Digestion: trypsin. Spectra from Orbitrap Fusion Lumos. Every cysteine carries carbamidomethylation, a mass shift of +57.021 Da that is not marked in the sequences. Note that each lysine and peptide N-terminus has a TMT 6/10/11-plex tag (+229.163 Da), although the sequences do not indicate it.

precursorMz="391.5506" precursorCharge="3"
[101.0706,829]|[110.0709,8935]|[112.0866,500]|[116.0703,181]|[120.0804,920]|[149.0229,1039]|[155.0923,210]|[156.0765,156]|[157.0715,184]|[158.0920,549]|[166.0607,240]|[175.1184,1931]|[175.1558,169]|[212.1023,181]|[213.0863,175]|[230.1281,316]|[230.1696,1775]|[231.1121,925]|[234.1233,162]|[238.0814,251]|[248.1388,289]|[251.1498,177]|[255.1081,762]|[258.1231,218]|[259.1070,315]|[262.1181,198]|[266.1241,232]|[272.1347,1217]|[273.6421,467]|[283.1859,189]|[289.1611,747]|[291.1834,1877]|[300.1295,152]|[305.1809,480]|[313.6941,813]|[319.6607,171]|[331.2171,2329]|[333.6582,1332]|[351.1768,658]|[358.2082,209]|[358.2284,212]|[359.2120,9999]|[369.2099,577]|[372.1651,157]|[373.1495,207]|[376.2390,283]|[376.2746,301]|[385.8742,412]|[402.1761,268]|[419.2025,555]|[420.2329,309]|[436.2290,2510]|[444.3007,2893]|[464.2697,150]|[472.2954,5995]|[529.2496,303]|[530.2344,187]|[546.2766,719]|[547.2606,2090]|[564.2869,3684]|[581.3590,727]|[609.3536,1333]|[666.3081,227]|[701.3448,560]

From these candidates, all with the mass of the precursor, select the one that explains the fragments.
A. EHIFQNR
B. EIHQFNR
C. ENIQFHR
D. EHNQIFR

Candidate B: EIHQFNR. Matched ions (b and y): 6 for A, 11 for B, 3 for C and 2 for D.

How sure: almost certain
Assigned peaks: 101.07: imm(Q), 110.07: imm(H), 112.09: imm(R-NH3), 120.08: imm(F), 158.09: y1-NH3, 175.12: y1, 230.17: whole tag, 234.12: int FN-CO, 251.15: int IH, 262.12: int FN, 266.12: int HQ, 272.13: y2-NH3, 289.16: y2, 305.18: b3++, 331.22: a1, 351.18: y5++, 359.21: b1, 369.21: b4++, 385.87: precursor-NH3+++, 419.20: y3-NH3, 436.23: y3, 444.30: a2, 472.30: b2, 546.28: y4-H2O, 547.26: y4-NH3, 564.29: y4, 581.36: a3, 609.35: b3, 701.34: y5